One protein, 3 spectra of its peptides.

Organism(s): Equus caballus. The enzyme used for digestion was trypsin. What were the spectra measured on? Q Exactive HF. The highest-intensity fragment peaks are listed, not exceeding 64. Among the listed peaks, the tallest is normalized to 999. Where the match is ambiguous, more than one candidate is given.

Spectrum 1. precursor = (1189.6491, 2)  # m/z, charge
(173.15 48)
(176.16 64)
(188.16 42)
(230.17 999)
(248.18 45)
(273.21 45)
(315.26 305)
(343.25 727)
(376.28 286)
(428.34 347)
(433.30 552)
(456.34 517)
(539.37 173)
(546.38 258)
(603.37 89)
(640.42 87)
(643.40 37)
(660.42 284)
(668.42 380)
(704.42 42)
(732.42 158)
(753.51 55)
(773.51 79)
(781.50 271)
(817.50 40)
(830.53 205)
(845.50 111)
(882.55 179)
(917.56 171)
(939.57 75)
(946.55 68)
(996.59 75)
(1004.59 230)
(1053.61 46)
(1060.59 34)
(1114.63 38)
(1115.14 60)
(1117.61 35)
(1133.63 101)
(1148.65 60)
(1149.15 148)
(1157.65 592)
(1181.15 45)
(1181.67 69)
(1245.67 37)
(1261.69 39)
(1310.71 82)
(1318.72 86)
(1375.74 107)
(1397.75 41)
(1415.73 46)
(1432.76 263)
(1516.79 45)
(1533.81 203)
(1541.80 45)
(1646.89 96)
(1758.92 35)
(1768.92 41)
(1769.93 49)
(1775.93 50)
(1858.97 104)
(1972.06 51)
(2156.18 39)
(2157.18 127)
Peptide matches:
#1 [+229.1629]-LIM[+15.9949]ELTGGGQESSGLNLGK[+229.1629]	99%
Peak annotations:
(173.15 48) "unassigned"
(176.16 64) "unassigned"
(188.16 42) "unassigned"
(230.17 999) "tag ion"
(248.18 45) "unassigned"
(273.21 45) "unassigned"
(315.26 305) "a1"
(343.25 727) "b1"
(376.28 286) "y1"
(428.34 347) "a2"
(433.30 552) "y2"
(456.34 517) "b2"
(539.37 173) "b3-CH4SO"
(546.38 258) "y3"
(603.37 89) "b3"
(640.42 87) "unassigned"
(643.40 37) "y4-NH3"
(660.42 284) "y4"
(668.42 380) "b4-CH4SO"
(704.42 42) "a4"
(732.42 158) "b4"
(753.51 55) "unassigned"
(773.51 79) "y5"
(781.50 271) "b5-CH4SO"
(817.50 40) "a5"
(830.53 205) "y6"
(845.50 111) "b5"
(882.55 179) "b6-CH4SO"
(917.56 171) "y7"
(939.57 75) "b7-CH4SO"
(946.55 68) "b6"
(996.59 75) "b8-CH4SO"
(1004.59 230) "y8"
(1053.61 46) "b9-CH4SO"
(1060.59 34) "b8"
(1114.63 38) "unassigned"
(1115.14 60) "unassigned"
(1117.61 35) "b9"
(1133.63 101) "y9"
(1148.65 60) "unassigned"
(1149.15 148) "unassigned"
(1157.65 592) "parent-CH4SO++"
(1181.15 45) "parent-NH3++"
(1181.67 69) "b10-CH4SO"
(1245.67 37) "b10"
(1261.69 39) "y10"
(1310.71 82) "b11-CH4SO"
(1318.72 86) "y11"
(1375.74 107) "y12"
(1397.75 41) "b12-CH4SO"
(1415.73 46) "y13-NH3"
(1432.76 263) "y13"
(1516.79 45) "y14-NH3"
(1533.81 203) "y14"
(1541.80 45) "b14-CH4SO"
(1646.89 96) "y15"
(1758.92 35) "y16-NH3"
(1768.92 41) "b16-CH4SO"
(1769.93 49) "b16-CH4SO 13C"
(1775.93 50) "y16"
(1858.97 104) "y17-CH4SO"
(1972.06 51) "y18-CH4SO"
(2156.18 39) "unassigned"
(2157.18 127) "unassigned"

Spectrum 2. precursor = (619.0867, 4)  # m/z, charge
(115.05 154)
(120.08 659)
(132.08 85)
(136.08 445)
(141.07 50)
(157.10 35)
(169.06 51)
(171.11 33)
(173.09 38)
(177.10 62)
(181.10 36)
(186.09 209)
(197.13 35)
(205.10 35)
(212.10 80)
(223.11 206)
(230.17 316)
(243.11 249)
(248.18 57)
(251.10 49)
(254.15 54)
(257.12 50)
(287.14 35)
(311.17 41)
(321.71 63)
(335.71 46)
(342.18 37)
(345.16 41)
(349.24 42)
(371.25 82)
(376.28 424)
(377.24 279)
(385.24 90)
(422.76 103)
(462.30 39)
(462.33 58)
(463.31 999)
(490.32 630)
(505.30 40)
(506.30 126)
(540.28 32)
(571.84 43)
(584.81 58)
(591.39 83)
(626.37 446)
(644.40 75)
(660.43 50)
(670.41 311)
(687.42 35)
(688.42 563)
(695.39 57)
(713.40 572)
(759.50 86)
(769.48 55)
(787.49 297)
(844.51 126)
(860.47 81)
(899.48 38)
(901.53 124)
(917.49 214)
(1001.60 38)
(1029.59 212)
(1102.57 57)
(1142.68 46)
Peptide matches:
#1 [+229.1629]-FLPTVGGQLGTAGQGFSYSK[+229.1629]	99%
Peak annotations:
(115.05 154) "int(GG)"
(120.08 659) "F immonium"
(132.08 85) "unassigned"
(136.08 445) "Y immonium"
(141.07 50) "unassigned"
(157.10 35) "int(VG)"
(169.06 51) "unassigned"
(171.11 33) "int(LG)"
(173.09 38) "int(TA)"
(177.10 62) "int(GF-CO)"
(181.10 36) "unassigned"
(186.09 209) "int(GQ)"
(197.13 35) "unassigned"
(205.10 35) "int(GF)"
(212.10 80) "unassigned"
(223.11 206) "int(SY-CO)"
(230.17 316) "tag ion"
(243.11 249) "int(GGQ)"
(248.18 57) "unassigned"
(251.10 49) "int(SY)"
(254.15 54) "unassigned"
(257.12 50) "int(AGQ)"
(287.14 35) "int(GTAG)"
(311.17 41) "unassigned"
(321.71 63) "unassigned"
(335.71 46) "unassigned"
(342.18 37) "int(VGGQ)"
(345.16 41) "unassigned"
(349.24 42) "a1"
(371.25 82) "unassigned"
(376.28 424) "y1"
(377.24 279) "b1"
(385.24 90) "unassigned"
(422.76 103) "unassigned"
(462.30 39) "unassigned"
(462.33 58) "a2"
(463.31 999) "y2"
(490.32 630) "b2"
(505.30 40) "unassigned"
(506.30 126) "unassigned"
(540.28 32) "int(PTVGGQ)"
(571.84 43) "unassigned"
(584.81 58) "unassigned"
(591.39 83) "unassigned"
(626.37 446) "y3"
(644.40 75) "unassigned"
(660.43 50) "a4"
(670.41 311) "b4-H2O"
(687.42 35) "unassigned"
(688.42 563) "b4"
(695.39 57) "y4-H2O"
(713.40 572) "y4"
(759.50 86) "a5"
(769.48 55) "b5-H2O"
(787.49 297) "b5"
(844.51 126) "b6"
(860.47 81) "y5"
(899.48 38) "y6-H2O"
(901.53 124) "b7"
(917.49 214) "y6"
(1001.60 38) "a8"
(1029.59 212) "b8"
(1102.57 57) "y8"
(1142.68 46) "b9"

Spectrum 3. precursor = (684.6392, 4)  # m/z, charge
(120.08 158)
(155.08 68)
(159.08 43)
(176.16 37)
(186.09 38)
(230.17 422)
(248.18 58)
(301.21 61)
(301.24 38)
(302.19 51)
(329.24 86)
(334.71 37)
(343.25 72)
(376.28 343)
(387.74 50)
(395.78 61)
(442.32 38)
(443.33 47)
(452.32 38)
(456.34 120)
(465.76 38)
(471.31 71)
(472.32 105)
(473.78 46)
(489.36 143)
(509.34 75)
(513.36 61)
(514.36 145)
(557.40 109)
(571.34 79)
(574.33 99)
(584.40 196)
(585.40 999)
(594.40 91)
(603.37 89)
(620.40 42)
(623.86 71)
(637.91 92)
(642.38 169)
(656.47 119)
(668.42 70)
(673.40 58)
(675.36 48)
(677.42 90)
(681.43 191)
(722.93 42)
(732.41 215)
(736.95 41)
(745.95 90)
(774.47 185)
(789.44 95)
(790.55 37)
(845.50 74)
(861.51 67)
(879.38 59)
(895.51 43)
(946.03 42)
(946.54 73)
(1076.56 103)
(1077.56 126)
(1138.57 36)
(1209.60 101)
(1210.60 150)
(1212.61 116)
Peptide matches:
#1 [+229.1629]-LIM[+15.9949]ELTGGGQESSGLNLGK[+229.1629]K[+229.1629]	99%
Peak annotations:
(120.08 158) "unassigned"
(155.08 68) "unassigned"
(159.08 43) "unassigned"
(176.16 37) "unassigned"
(186.09 38) "unassigned"
(230.17 422) "tag ion"
(248.18 58) "unassigned"
(301.21 61) "unassigned"
(301.24 38) "unassigned"
(302.19 51) "unassigned"
(329.24 86) "unassigned"
(334.71 37) "unassigned"
(343.25 72) "b1"
(376.28 343) "y1"
(387.74 50) "unassigned"
(395.78 61) "y3++"
(442.32 38) "unassigned"
(443.33 47) "unassigned"
(452.32 38) "y4++"
(456.34 120) "b2"
(465.76 38) "unassigned"
(471.31 71) "unassigned"
(472.32 105) "unassigned"
(473.78 46) "unassigned"
(489.36 143) "unassigned"
(509.34 75) "y5++"
(513.36 61) "unassigned"
(514.36 145) "unassigned"
(557.40 109) "unassigned"
(571.34 79) "unassigned"
(574.33 99) "unassigned"
(584.40 196) "unassigned"
(585.40 999) "unassigned"
(594.40 91) "y7++"
(603.37 89) "b3"
(620.40 42) "unassigned"
(623.86 71) "unassigned"
(637.91 92) "y8++"
(642.38 169) "unassigned"
(656.47 119) "unassigned"
(668.42 70) "b4-CH4SO"
(673.40 58) "unassigned"
(675.36 48) "unassigned"
(677.42 90) "unassigned"
(681.43 191) "y9++"
(722.93 42) "unassigned"
(732.41 215) "b4"
(736.95 41) "y10-H2O++"
(745.95 90) "y10++"
(774.47 185) "unassigned"
(789.44 95) "unassigned"
(790.55 37) "y3"
(845.50 74) "b5"
(861.51 67) "unassigned"
(879.38 59) "unassigned"
(895.51 43) "y14++"
(946.03 42) "y15++"
(946.54 73) "b6"
(1076.56 103) "unassigned"
(1077.56 126) "unassigned"
(1138.57 36) "unassigned"
(1209.60 101) "unassigned"
(1210.60 150) "unassigned"
(1212.61 116) "unassigned"
Apparently also in the isolation window: [+229.1629]-VANGAFTGEISPGMIK[+229.1629] (3+), giving y2 489.36, b4 571.34, y3 620.40, b5 642.38, y4 677.42, y5 774.47, b6 789.44, y6 861.51, b9 1076.56

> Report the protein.
Myozenin 1 (MYOZ1, F6YGN8).

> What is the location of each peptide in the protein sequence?
LIMELTGGGQESSGLNLGK (18-36), LIMELTGGGQESSGLNLGKK (18-37), FLPTVGGQLGTAGQGFSYSK (90-109).

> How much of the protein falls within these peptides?
That is 40 of 288 residues, so 14%.